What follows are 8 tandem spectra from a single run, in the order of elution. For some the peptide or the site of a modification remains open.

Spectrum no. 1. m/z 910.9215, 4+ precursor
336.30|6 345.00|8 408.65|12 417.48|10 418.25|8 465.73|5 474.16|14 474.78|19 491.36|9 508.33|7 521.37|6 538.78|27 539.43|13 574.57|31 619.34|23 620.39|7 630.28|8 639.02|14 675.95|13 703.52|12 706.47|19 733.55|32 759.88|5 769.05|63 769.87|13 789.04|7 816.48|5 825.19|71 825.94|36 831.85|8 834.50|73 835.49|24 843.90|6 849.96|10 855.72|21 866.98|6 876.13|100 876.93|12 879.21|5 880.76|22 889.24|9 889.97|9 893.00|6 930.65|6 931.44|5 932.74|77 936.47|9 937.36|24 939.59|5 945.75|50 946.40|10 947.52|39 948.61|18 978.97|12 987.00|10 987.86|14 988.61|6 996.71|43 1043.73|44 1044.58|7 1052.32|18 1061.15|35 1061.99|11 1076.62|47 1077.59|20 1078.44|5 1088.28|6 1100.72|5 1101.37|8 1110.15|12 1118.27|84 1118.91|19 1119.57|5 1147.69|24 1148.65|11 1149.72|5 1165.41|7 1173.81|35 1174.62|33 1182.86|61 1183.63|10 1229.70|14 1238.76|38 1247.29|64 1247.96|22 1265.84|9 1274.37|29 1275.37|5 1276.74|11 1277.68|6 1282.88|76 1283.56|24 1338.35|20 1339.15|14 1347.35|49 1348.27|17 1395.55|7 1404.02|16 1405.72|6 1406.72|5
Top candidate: (tmt)-FNQSQLEAEENEQITIADNHYC(cam)SSGQGQGR with an M+1 precursor
Estimated confidence: highly likely, 85%
Next best: (tmt)-FNQSQLEAEENEQITIADNHYC(cam)SSGQGQ(deam)GR - less likely, 5%
The extra dalton could be deamidation or an isotope peak.
Modifications: a TMT 6/10/11-plex tag on the N-terminus and carbamidomethylation on C22
Monoisotopic mass: 3638.6495 Da
Explained intensity: 60%
Bond coverage: 17 of 29
Order taken from the database: F1-N2, T15-I16, N19-Y21, C22-R30
Matched peaks for the first candidate: y9 (936.47), y12^2 (675.95), y13^2 (733.55), y14^2 (769.05), y16^2 (876.13), y17^2 (932.74), y18^2 (996.71), y19^2 (1061.15), y20^2 (1118.27), y21^2 (1182.86), y22^2 (1247.29), y22^3 (831.85), y23^2 (1282.88), y23^3 (855.72), y24^2 (1347.35), y25^2 (1404.02), y26^3 (978.97), b2 (491.36), b3 (619.34), b4 (706.47), b5 (834.50), b6 (947.52), b7 (1076.62), b8 (1147.69), b9 (1276.74), b10 (1405.72), b17^2 (1088.28), y16-18^2 (866.98), b15-18^2 (987.00), b16-18^2 (1043.73), y15^2 or b12^2 (825.19), b3 isotope (620.39), b5 isotope (835.49), b6 isotope (948.61), b7 isotope (1077.59), b8 isotope (1148.65), b9 isotope (1277.68), b10 isotope (1406.72)

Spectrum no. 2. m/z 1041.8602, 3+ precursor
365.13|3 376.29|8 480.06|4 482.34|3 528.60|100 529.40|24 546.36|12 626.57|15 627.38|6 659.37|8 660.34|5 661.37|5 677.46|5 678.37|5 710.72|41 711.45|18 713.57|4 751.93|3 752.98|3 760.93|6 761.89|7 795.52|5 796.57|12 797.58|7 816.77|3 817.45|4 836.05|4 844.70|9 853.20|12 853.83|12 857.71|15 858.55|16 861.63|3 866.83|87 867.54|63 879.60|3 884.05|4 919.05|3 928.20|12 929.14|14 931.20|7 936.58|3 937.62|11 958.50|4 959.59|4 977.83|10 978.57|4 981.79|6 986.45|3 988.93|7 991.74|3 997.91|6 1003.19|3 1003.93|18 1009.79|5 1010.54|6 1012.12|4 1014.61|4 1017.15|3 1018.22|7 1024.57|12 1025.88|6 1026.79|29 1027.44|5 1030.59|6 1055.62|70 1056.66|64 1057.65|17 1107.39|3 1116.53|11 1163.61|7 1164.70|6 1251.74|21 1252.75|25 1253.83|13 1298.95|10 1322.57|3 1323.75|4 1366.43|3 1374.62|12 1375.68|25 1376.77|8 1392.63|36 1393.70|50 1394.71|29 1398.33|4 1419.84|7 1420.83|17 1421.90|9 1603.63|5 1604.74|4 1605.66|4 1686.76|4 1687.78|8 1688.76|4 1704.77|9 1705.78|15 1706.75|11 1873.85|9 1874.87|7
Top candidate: (tmt)-TPTPST(ph)PGDTQPNTPAPVPPAEDGIK(tmt)
Estimated confidence: more likely than not, 65%
Next best: (tmt)-TPT(ph)PSTPGDTQPNTPAPVPPAEDGIK(tmt) - less likely, 15%; (tmt)-TPTPS(ph)TPGDTQPNTPAPVPPAEDGIK(tmt) - less likely, 10%
Positional isomers that this scan does not fully resolve.
Matched peaks for the first candidate: y1 (376.29), y3 (546.36), y4 (661.37), y6 (861.63), y7 (958.50), y8 (1055.62), y8^2 (528.60), y10 (1251.74), y12 (1419.84), y12^2 (710.72), y13^2 (760.93), y15^2 (866.83), b5 (713.57), b9 (1163.61), b11 (1392.63), b13 (1603.63), b14 (1704.77), b14^2 (853.20), y15-18^2 (857.71), b6-98 (796.57), b11-17 (1375.68), b14-18 (1686.76), b14-17 (1687.78), b16-18^2 (928.20), b17-98^2 (936.58), y10^2 or b4 (626.57), b11-18 or b25^2 (1374.62), b6-98 isotope (797.58), b9 isotope (1164.70), b11-17 isotope (1376.77), b13 isotope (1604.74), b14-17 isotope (1688.76)

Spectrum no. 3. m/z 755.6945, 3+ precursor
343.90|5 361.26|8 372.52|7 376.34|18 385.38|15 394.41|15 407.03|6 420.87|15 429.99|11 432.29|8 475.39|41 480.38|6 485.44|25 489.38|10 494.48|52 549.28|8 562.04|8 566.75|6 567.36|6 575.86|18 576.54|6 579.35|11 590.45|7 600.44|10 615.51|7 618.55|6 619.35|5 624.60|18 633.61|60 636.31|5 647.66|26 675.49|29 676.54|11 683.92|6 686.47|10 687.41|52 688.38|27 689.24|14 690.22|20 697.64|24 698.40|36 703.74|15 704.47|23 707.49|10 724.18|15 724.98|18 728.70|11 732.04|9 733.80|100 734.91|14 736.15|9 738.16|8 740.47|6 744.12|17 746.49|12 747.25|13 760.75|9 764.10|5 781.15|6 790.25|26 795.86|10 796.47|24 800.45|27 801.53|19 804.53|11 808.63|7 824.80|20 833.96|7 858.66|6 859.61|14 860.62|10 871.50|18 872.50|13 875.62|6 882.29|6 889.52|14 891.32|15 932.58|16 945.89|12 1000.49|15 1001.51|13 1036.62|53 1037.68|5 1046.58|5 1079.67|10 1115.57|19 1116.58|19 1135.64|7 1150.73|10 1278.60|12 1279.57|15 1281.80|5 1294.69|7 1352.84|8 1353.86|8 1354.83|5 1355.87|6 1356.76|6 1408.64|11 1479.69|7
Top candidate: (tmt)-AFTHTAQ(deam)YDEAISDYFR
Estimated confidence: highly likely, 85%
Next best: other - less likely, 15%
Modifications: a TMT 6/10/11-plex tag on the N-terminus and deamidation on Q7
Monoisotopic mass: 2264.0589 Da
Explained intensity: 37%
Bond coverage: 10 of 16
Order taken from the database: A1-H4, D14-R17
Matched peaks: y4 (600.44), y5 (687.41), y6 (800.45), y7 (871.50), y8 (1000.49), y9 (1115.57), y10 (1278.60), y11^2 (704.47), b4 (686.47), b4^2 (343.90), b5^2 (394.41), b6 (858.66), b6^2 (429.99), b7^2 (494.48), b8 (1150.73), b8^2 (575.86), b9^2 (633.61), b11^2 (733.80), y3 or b7-18^2 (485.44), b12^2 or y13^2 (790.25), y5 isotope (688.38), y7 isotope (872.50)

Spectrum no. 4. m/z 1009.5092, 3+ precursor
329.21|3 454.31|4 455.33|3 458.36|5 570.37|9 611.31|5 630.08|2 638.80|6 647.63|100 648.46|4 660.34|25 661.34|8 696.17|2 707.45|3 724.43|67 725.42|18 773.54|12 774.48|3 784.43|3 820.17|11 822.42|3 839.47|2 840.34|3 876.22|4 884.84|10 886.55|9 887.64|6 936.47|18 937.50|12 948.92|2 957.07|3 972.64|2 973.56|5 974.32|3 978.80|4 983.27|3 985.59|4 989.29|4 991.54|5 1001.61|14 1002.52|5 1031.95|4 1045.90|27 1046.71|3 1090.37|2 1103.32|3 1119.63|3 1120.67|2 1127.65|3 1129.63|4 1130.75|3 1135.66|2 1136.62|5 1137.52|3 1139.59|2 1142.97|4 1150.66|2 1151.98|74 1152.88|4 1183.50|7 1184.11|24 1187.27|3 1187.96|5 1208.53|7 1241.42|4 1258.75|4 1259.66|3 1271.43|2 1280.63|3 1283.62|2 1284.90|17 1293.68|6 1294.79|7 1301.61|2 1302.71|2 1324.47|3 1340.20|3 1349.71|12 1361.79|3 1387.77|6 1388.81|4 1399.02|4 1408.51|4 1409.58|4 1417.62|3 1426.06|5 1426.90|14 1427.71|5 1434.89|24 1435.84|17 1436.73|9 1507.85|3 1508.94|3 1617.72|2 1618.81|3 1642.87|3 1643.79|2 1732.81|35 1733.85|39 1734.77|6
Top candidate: (tmt)-VESDLLDQEEMVDK(tmt)PDIGSYER with an M+1 precursor
Estimated confidence: highly likely, 95%
Next best: (tmt)-VESDLLDQ(deam)EEMVDK(tmt)PDIGSYER - less likely, 5%
The extra dalton could be deamidation or an isotope peak.
Modifications: a TMT 6/10/11-plex tag on the N-terminus and a TMT 6/10/11-plex tag on K14
Monoisotopic mass: 3024.5003 Da
Explained intensity: 64%
Bond coverage: 16 of 21
Order taken from the database: S3-D4, V12-D13, G18-Y20, E21-R22
Matched peaks for the first candidate: y5 (611.31), y6 (724.43), y7 (839.47), y8 (936.47), y9 (1293.68), y9^2 (647.63), y11 (1507.85), y12^2 (820.17), y13^2 (884.84), y20^2 (1284.90), b1 (329.21), b2 (458.36), b4 (660.34), b5 (773.54), b6 (886.55), b7 (1001.61), b8 (1129.63), b9 (1258.75), b10 (1387.77), b13 (1732.81), b14^2 (1045.90), b16^2 (1151.98), b20^2 (1361.79), b4 isotope (661.34), y6 isotope (725.42), b5 isotope (774.48), b6 isotope (887.64), y8 isotope (937.50), b7 isotope (1002.52), b8 isotope (1130.75), b9 isotope (1259.66), b10 isotope (1388.81), b13 isotope (1733.85)

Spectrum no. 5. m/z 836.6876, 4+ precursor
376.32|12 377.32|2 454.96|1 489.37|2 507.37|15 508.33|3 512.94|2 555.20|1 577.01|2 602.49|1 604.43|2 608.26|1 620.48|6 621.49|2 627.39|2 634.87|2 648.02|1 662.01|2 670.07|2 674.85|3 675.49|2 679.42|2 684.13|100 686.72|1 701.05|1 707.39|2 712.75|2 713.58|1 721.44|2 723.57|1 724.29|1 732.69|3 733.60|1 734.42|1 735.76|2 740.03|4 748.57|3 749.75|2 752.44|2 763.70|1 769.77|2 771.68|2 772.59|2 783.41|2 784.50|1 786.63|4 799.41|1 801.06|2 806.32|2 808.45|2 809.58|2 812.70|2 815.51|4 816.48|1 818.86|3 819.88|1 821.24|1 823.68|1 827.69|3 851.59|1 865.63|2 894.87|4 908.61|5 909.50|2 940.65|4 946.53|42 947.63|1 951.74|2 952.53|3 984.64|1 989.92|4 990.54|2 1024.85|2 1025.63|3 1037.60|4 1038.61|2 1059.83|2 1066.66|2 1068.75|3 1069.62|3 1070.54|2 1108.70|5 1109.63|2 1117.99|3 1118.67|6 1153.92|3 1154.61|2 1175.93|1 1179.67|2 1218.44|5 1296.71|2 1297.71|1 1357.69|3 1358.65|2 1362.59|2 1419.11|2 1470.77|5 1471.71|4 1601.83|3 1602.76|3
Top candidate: (tmt)-ERPEAPDQTLPPLNNFSVAEC(cam)QLMK(tmt) with an M+1 precursor
Estimated confidence: highly likely, 90%
Next best: (tmt)-ERPEAPDQTLPPLN(deam)NFSVAEC(cam)QLMK(tmt) - less likely, 5%
The extra dalton could be deamidation or an isotope peak.
Modifications: a TMT 6/10/11-plex tag on the N-terminus, carbamidomethylation on C21 and a TMT 6/10/11-plex tag on K25
Monoisotopic mass: 3341.7154 Da
Explained intensity: 58%
Bond coverage: 11 of 24
Order taken from the database: E1-L10, P12-N15, F16-S17
Matched peaks for the first candidate: y1 (376.32), y2 (507.37), y3 (620.48), y4 (748.57), y5 (908.61), y6 (1037.60), y7 (1108.70), y10^2 (721.44), y14^2 (940.65), b10^2 (684.13), b15^2 (951.74), b17^2 (1068.75), b19^2 (1153.92), b20^2 (1218.44), b23^3 (946.53), y1 isotope (377.32), y2 isotope (508.33), y3 isotope (621.49), y4 isotope (749.75), y6 isotope (1038.61), y7 isotope (1109.63)

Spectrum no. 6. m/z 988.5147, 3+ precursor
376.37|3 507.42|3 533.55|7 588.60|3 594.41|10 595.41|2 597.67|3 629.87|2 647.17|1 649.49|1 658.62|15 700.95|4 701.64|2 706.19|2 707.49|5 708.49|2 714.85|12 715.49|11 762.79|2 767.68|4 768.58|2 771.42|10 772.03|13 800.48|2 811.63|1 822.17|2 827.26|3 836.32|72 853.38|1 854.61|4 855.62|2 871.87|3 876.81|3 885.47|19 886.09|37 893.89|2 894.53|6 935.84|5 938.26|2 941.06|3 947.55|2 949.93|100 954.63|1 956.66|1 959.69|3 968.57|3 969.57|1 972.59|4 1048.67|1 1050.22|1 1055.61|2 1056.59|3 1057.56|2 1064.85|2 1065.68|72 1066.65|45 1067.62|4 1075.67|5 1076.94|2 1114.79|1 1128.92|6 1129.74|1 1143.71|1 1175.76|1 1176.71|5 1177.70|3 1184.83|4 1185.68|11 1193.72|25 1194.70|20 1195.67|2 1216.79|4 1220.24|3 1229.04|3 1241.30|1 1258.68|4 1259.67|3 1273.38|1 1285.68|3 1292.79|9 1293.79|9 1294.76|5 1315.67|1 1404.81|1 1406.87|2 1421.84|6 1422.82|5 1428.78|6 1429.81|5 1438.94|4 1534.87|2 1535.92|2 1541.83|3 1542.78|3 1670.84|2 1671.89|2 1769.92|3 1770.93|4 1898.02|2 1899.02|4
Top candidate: (tmt)-HEASLSSDSDGLLEVQ(deam)PNFLSMK(tmt)
Estimated confidence: less likely, 35%
Next best: (tmt)-HEASLSSDSDGLLEVQPN(deam)FLSMK(tmt) - less likely, 30%; (tmt)-HEASLSSDSDGLLEVQPNFLSMK(tmt) with an M+1 precursor - less likely, 25%
The extra dalton could be deamidation or an isotope peak.
Matched peaks for the first candidate: y1 (376.37), y2 (507.42), y3 (594.41), y4 (707.49), y6 (968.57), y7 (1065.68), y7^2 (533.55), y8 (1194.70), y9 (1293.79), y11 (1535.92), b8 (1056.59), b10 (1258.68), b10^2 (629.87), b11 (1315.67), b11^2 (658.62), b12 (1428.78), b12^2 (714.85), b13 (1541.83), b13^2 (771.42), b14 (1670.84), b14^2 (836.32), b15 (1769.92), b15^2 (885.47), b16 (1899.02), b16^2 (949.93), b20^2 (1185.68), b16-18^2 (941.06), b21-18^2 (1220.24), b22-18^2 (1285.68), y3 isotope (595.41), y4 isotope (708.49), y6 isotope (969.57), b8 isotope (1057.56), y7 isotope (1066.65), y8 isotope (1195.67), b10 isotope (1259.67), b12 isotope (1429.81), b13 isotope (1542.78), b14 isotope (1671.89)

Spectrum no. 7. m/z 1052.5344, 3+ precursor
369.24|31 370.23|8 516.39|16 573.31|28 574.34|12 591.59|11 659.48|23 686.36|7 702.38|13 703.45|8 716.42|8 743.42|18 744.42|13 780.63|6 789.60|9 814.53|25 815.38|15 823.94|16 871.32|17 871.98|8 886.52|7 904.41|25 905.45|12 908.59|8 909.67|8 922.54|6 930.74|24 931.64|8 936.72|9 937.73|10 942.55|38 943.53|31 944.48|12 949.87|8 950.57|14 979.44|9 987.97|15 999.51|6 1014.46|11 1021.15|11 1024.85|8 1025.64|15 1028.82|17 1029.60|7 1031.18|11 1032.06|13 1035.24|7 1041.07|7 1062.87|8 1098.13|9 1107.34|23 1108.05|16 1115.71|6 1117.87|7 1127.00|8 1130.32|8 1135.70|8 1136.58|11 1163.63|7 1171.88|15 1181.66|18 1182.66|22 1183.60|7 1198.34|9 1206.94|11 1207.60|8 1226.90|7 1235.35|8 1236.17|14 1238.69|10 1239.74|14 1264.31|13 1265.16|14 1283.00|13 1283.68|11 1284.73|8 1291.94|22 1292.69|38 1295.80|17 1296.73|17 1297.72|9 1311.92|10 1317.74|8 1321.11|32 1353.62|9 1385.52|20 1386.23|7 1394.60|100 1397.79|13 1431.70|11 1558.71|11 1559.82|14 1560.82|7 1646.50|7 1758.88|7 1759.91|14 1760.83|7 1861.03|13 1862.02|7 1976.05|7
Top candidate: (tmt)-SQASVSDPMN(deam)ALQSLTGGPAAGAAGIGM(ox)PPR
Estimated confidence: about even, 55%
Next best: (tmt)-SQASVSDPMNALQSLTGGPAAGAAGIGM(ox)PPR with an M+1 precursor - less likely, 25%; (tmt)-SQASVSDPMNALQ(deam)SLTGGPAAGAAGIGM(ox)PPR - less likely, 5%; other - less likely, 15%
The extra dalton could be deamidation or an isotope peak.
Matched peaks for the first candidate: y3 (369.24), y5 (573.31), y6 (686.36), y7 (743.42), y8 (814.53), y10 (942.55), y13 (1181.66), y13^2 (591.59), y14 (1238.69), y15 (1295.80), b5 (702.38), b6 (789.60), b7 (904.41), b12 (1431.70), b13 (1559.82), b15 (1759.91), b16 (1861.03), b18^2 (987.97), b23^2 (1171.88), b28^2 (1394.60), y13-18 (1163.63), b7-18 (886.52), b9-17 (1115.71), b17-18^2 (950.57), b24-18^2 (1198.34), b25-18^2 (1226.90), b3 or y4 (516.39), b27-18^2 or y28-18^2 (1311.92), y28^2 or b27^2 (1321.11), y3 isotope (370.23), y5 isotope (574.34), b5 isotope (703.45), y8 isotope (815.38), b7 isotope (905.45), y15 isotope (1296.73), b13 isotope (1560.82), b15 isotope (1760.83), b16 isotope (1862.02)

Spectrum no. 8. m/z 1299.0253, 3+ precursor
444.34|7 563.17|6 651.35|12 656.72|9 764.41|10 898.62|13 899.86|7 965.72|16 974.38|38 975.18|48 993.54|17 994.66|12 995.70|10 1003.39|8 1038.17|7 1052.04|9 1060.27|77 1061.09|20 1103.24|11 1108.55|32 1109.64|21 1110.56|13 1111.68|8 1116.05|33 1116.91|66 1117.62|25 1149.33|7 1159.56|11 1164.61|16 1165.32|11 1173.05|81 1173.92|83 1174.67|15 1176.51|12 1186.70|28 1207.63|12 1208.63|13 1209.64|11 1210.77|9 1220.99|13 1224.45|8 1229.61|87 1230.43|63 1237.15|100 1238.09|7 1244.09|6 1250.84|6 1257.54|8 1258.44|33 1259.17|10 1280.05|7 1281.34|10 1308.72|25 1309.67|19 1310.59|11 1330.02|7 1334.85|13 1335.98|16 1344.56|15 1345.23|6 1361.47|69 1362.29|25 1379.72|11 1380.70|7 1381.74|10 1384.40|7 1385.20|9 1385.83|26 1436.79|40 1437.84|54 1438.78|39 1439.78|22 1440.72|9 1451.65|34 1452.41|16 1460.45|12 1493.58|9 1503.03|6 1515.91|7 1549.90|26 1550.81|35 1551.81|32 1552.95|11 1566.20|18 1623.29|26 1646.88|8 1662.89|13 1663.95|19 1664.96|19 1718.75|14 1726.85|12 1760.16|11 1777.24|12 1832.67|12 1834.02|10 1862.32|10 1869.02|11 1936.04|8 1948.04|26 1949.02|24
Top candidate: (tmt)-LTPK(tmt)PETSFEEN(deam)DGNIILGATVDTQLC(cam)DK(tmt) with an M+1 precursor
Estimated confidence: about even, 45%
Next best: (tmt)-LTPK(tmt)PETSFEENDGN(deam)IILGATVDTQLC(cam)DK(tmt) with an M+1 precursor - less likely, 30%; (tmt)-LTPK(tmt)PETSFEENDGNIILGATVDTQLC(cam)DK(tmt) with an M+2 precursor - less likely, 15%
The extra dalton could be deamidation or an isotope peak.
Matched peaks for the first candidate: y3 (651.35), y4 (764.41), y6 (993.54), y7 (1108.55), y8 (1207.63), y9 (1308.72), y10 (1379.72), y11 (1436.79), y12 (1549.90), y13 (1662.89), y16^2 (974.38), y23^2 (1385.83), b2 (444.34), b4 (898.62), b6^2 (563.17), b13 (1948.04), b14^2 (1003.39), b15^2 (1060.27), b16^2 (1116.91), b17^2 (1173.05), b18^2 (1229.61), b19^2 (1258.44), b21^2 (1344.56), b23^2 (1451.65), b25^2 (1566.20), b28^2 (1760.16), y6 isotope (994.66), y7 isotope (1109.64), y9 isotope (1309.67), y10 isotope (1380.70), b13 isotope (1949.02)

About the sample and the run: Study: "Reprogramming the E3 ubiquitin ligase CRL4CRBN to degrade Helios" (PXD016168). The sample originates from Homo sapiens. Sample conditions: run type: fraction series; strain: Jurkat; material: cells; health: T-cell acute lymphoblastic leukemia cell line; time: 4 hours; tmt channels: vehicle (DMSO) x3, ALV1 1 µM, ALV2 1 µM; fraction: 8. Protein digestion was performed with trypsin. Instrument: Orbitrap Fusion Lumos (fragmentation by CID). The fragment scans are low resolution (about ±0.5 m/z).